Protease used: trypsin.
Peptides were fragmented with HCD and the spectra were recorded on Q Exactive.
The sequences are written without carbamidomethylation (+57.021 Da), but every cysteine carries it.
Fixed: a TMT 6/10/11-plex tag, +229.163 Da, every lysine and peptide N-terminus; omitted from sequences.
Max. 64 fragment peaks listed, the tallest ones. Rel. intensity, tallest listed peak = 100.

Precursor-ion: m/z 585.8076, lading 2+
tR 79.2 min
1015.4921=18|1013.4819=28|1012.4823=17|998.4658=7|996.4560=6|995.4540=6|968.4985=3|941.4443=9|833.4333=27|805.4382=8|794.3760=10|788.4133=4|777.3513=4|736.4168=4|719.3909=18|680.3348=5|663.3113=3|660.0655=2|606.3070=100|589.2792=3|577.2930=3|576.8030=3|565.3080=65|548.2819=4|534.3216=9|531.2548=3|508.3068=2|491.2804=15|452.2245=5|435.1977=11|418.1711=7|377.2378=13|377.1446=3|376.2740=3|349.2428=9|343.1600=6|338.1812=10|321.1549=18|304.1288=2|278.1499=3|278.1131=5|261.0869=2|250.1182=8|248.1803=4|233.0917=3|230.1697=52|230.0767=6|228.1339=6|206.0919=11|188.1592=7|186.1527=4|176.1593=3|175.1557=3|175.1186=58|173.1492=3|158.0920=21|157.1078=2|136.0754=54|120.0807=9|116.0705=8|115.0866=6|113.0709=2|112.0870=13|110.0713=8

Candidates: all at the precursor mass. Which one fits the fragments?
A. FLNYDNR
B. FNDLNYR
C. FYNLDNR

B
Ion matches (b and y): 3 for A, 11 for B and 3 for C.

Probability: 0.99
Marked peaks:
175.1186: y1
338.1812: y2
452.2245: y3
565.3080: y4
680.3348: y5
794.3760: y6
377.2378: b1
491.2804: b2
606.3070: b3
719.3909: b4
833.4333: b5
157.1078: y1-H2O
158.0920: y1-NH3
321.1549: y2-NH3
435.1977: y3-NH3
548.2819: y4-NH3
663.3113: y5-NH3
777.3513: y6-NH3
589.2792: b3-NH3
349.2428: a1
805.4382: a5
576.8030: parent-H2O^2+
577.2930: parent-NH3^2+
228.1339: internal LN
230.0767: internal ND
250.1182: internal NY-CO
278.1131: internal NY
343.1600: internal NDL
112.0870: imm(R-NH3)
120.0807: imm(F)
136.0754: imm(Y)
230.1697: whole tag